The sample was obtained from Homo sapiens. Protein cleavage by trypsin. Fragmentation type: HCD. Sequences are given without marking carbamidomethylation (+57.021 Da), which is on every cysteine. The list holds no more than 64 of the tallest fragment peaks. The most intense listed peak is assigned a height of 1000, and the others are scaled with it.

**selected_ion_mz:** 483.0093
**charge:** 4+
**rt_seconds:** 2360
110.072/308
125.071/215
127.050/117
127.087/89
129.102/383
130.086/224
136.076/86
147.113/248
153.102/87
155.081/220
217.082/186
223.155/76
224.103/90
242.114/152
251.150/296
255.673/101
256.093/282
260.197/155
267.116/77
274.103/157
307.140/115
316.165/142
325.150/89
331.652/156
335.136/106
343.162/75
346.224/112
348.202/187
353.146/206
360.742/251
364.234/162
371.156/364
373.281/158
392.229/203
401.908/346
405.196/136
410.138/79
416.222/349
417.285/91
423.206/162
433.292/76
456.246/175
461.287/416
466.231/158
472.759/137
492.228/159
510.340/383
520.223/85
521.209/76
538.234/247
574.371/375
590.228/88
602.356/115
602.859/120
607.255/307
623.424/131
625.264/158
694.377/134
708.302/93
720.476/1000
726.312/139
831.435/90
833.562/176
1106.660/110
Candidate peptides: {"KYMDSTPGSELPLHLIK": "99%"}
Modifications: none
Formula: C87H141N21O26S
Bond coverage: 12 of 16
Protein match: Cyclin-dependent kinase 3 (CDK3, Q00526)
Location: 89-105
Taxon: Homo sapiens
Measured neutral mass: 1928.008 Da
Peak assignments: 110.07 immonium H, 127.09 int PG-CO, 129.10 y1-H2O, 130.09 y1-NH3, 136.08 immonium Y, 147.11 y1, 155.08 int PG, 217.08 int SE, 223.16 int LH-CO, 224.10 int PGS-H2O, 242.11 int PGS, 251.15 int LH, 255.67 y4^2, 256.09 int GSE-H2O, 260.20 y2, 274.10 int GSE, 343.16 int STPG, 348.20 int PLH, 360.74 y6^2, 364.23 int LHL, 371.16 int PGSE, 373.28 y3, 401.91 y11^3, 405.20 b3-H2O, 410.14 int YMD, 417.29 y7^2, 423.21 b3, 461.29 int LPLH, 510.34 y4, 520.22 b4-H2O, 521.21 b4-NH3, 538.23 b4, 574.37 int PLHLI, 602.36 y11^2, 602.86 y11^2 13C, 607.26 b5-H2O, 623.42 y5, 625.26 b5, 708.30 b6-H2O, 720.48 y6, 726.31 b6, 833.56 y7, 1106.66 y10